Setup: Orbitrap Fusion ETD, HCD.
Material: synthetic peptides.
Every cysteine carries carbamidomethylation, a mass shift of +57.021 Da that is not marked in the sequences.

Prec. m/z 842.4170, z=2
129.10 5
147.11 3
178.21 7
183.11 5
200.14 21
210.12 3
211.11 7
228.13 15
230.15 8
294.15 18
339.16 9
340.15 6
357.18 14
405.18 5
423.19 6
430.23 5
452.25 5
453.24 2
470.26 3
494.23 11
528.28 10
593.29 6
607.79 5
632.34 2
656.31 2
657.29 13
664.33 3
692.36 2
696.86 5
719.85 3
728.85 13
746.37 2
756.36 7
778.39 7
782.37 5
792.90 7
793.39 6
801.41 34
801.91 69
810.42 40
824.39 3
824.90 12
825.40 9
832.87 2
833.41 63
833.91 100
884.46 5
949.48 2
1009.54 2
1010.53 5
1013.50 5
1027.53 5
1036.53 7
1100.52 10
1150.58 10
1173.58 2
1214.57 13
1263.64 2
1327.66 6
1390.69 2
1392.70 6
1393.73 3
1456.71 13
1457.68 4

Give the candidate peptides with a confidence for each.
1. QVELNSEKVYAEM[Oxidation]K: almost certain

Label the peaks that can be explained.
147.11: y1, 294.15: y2, 423.19: y3, 494.23: y4, 657.29: y5, 756.36: y6, 884.46: y7, 1013.50: y8, 1100.52: y9, 1214.57: y10, 607.79: y10 2+, 1327.66: y11, 664.33: y11 2+, 1456.71: y12, 728.85: y12 2+, 778.39: y13 2+, 228.13: b2, 357.18: b3, 470.26: b4, 1027.53: b9, 1390.69: b12, 129.10: y1-H2O, 230.15: y2-CH4SO, 405.18: y3-H2O, 430.23: y4-CH4SO, 593.29: y5-CH4SO, 692.36: y6-CH4SO, 1036.53: y9-CH4SO, 1150.58: y10-CH4SO, 1263.64: y11-CH4SO, 632.34: y11-CH4SO 2+, 1392.70: y12-CH4SO, 696.86: y12-CH4SO 2+, 719.85: y12-H2O 2+, 210.12: b2-H2O, 211.11: b2-NH3, 339.16: b3-H2O, 340.15: b3-NH3, 452.25: b4-H2O, 453.24: b4-NH3, 782.37: b7-H2O, 1009.54: b9-H2O, 1010.53: b9-NH3, 1173.58: b10-NH3, 200.14: a2, 810.42: precursor-CH4SO 2+, 833.41: precursor-H2O 2+, 833.91: precursor-NH3 2+, 1393.73: y12-CH4SO iso1

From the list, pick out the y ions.
y1, y2, y3, y4, y5, y6, y7, y8, y9, y10, y11, y12 and y13.

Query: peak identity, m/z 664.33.
It is y11 2+ at m/z 664.33: the last 11 residues (LNSEKVYAEMK), charge 2+.

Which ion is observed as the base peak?
Ion precursor-NH3 2+ is the peak at m/z 833.91: the whole peptide after loss of ammonia.

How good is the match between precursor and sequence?
Calculation gives m/z 842.4165, hence an error of +0.5 ppm.